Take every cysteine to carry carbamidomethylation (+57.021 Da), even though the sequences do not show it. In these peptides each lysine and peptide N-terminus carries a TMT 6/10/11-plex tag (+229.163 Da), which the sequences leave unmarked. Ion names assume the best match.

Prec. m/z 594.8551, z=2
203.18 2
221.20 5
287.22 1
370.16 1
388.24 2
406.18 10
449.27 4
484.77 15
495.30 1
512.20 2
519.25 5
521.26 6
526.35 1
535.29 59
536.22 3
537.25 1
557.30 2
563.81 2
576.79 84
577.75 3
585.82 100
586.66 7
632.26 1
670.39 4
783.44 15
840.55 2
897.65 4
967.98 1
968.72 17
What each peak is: 585.82 = parent-H2O 2+, 968.72 = b8, 783.44 = b5, 406.18 = y5, 221.20 = y2, 519.25 = y6, 670.39 = b4, 897.65 = b7, 388.24 = y5-H2O, 557.30 = b3, 840.55 = b6
Interpretation: LDVLIGGATT 99%
Modifications: only the fixed ones; Precursor error: -0.7 ppm; Matched intensity: 46%; Bonds covered: 6 of 9; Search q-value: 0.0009; Taxon: Paratrimastix pyriformis; Observed mass: 1187.696 Da

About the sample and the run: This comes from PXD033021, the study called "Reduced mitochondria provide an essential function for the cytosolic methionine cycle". Derived from Paratrimastix pyriformis. The study maps the subcellular proteome of the free-living anaerobic flagellate Paratrimastix pyriformis, which has reduced mitochondria, using LOPIT. Differential centrifugation fractions were TMT-labelled, pooled into one multiplex and split into high-pH reversed-phase fractions, to assign proteins to organelles including those of one-carbon folate metabolism. Sample details: material: cells; tmt channels: differential centrifugation subcellular fractions (LOPIT). Proteolysis: trypsin. For these measurements the instrument was Orbitrap Fusion and fragmentation was done by CID. Expect fragment mass errors of up to 0.5 m/z.